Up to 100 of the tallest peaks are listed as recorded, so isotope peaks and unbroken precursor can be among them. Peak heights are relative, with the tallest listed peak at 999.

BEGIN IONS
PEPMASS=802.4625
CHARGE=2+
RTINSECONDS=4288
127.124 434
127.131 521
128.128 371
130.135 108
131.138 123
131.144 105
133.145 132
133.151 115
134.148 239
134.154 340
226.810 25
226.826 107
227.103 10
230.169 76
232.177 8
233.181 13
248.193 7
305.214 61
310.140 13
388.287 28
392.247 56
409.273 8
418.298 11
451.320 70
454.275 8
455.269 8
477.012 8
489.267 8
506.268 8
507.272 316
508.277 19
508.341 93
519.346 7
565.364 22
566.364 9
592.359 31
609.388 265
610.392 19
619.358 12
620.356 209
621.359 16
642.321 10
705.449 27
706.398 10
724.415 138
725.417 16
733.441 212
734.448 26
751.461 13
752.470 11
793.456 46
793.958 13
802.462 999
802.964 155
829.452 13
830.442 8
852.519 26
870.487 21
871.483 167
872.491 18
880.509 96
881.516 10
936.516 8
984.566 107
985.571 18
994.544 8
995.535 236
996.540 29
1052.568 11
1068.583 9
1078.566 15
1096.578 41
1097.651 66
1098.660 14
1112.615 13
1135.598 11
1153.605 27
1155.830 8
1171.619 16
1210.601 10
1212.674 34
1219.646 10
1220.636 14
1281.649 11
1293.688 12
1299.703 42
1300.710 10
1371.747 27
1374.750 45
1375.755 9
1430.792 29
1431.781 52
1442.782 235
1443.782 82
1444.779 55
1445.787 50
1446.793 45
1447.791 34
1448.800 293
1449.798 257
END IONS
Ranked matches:
- (+304.21)-SDILFDTGK(+304.21) | 99%
Mods: a TMTpro tag on the N-terminus and a TMTpro tag on K9 | Elemental formula: C60[13C]14H120N12[15N]4O22 | Calculated monoisotopic mass: 1602.9114 Da | Cleavages seen: 8 of 8 | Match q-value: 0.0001 | From protein: Putative outer membrane protein (yiaD, Q6MJK7) | Residues: 100-108 | Residues the ladder does not order: none
Ion assignments: 451.320 [y1 +K(+304.21)], 508.341 [y2 +G], 609.388 [y3 +T], 724.415 [y4 +D], 871.483 [y5 +F], 984.566 [y6 +L], 1097.651 [y7 +I], 1212.674 [y8 +D], 392.247 [b1 +(+304.21)-S], 507.272 [b2 +D], 620.356 [b3 +I], 733.441 [b4 +L], 880.509 [b5 +F], 995.535 [b6 +D], 1096.578 [b7 +T], 1153.605 [b8 +G], 706.398 [y4-H2O], 489.267 [b2-H2O], 1078.566 [b7-H2O], 1135.598 [b8-H2O], 592.359 [a3], 705.449 [a4], 852.519 [a5], 1068.583 [a7], 793.456 [precursor-H2O 2+], 802.462 [precursor 2+], 305.214 [whole tag], 127.124 [reporter], 127.131 [reporter], 128.128 [reporter], 130.135 [reporter], 131.138 [reporter], 131.144 [reporter], 133.145 [reporter], 133.151 [reporter], 134.148 [reporter], 134.154 [reporter], 508.277 [b2 isotope], 610.392 [y3 isotope], 621.359 [b3 isotope], 725.417 [y4 isotope], 734.448 [b4 isotope], 793.958 [precursor-H2O 2+ isotope], 802.964 [precursor 2+ isotope], 872.491 [y5 isotope], 881.516 [b5 isotope], 985.571 [y6 isotope], 996.540 [b6 isotope], 1098.660 [y7 isotope]

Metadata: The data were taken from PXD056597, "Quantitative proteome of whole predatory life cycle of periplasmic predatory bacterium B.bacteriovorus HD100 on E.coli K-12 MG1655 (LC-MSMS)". Organism: Bdellovibrio bacteriovorus HD100. Sample conditions: strain: HD100 and K-12 MG1655; material: cell pellet; genotype: wild type; medium: Ca/HEPES buffer. Proteolytic enzyme: trypsin. Instrument = Orbitrap Fusion Lumos.